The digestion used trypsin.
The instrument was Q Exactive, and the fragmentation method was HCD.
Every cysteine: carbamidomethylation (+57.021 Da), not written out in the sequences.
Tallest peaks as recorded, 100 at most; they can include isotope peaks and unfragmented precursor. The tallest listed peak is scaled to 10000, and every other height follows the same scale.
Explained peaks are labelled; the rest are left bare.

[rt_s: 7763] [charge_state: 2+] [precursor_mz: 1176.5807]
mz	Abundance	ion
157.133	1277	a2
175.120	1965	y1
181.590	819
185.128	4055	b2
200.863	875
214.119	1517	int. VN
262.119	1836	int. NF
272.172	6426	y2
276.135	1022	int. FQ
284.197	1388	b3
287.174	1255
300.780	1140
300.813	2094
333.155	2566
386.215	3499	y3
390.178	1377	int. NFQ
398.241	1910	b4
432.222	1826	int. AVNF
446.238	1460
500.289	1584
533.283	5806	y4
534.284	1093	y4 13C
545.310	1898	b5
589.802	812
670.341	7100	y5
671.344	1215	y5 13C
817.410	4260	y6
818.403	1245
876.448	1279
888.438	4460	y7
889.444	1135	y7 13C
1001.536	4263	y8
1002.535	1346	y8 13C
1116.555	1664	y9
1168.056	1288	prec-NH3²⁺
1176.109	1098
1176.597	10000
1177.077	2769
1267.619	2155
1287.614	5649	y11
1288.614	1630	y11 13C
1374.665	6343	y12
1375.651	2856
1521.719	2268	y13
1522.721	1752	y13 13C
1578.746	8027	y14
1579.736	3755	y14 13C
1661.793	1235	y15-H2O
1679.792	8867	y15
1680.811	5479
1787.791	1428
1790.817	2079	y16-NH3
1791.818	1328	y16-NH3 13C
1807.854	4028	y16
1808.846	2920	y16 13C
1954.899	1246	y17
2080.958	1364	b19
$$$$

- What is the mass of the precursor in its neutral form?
  The neutral mass is 2351.147 Da, from (m/z − 1.00728) × 2.

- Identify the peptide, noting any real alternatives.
  IAVNFQTGFSGNDIAFHFNPR
Match probability: 99%

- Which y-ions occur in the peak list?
  y1, y2, y3, y4, y5, y6, y7, y8, y9, y11, y12, y13, y14, y15, y16 and y17.

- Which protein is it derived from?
  Galectin-9 (Lgals9, P97840), residues 44 to 64.

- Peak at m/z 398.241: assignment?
  m/z 398.241 is assigned as b4, that is, the first 4 residues (IAVN), charge 1+.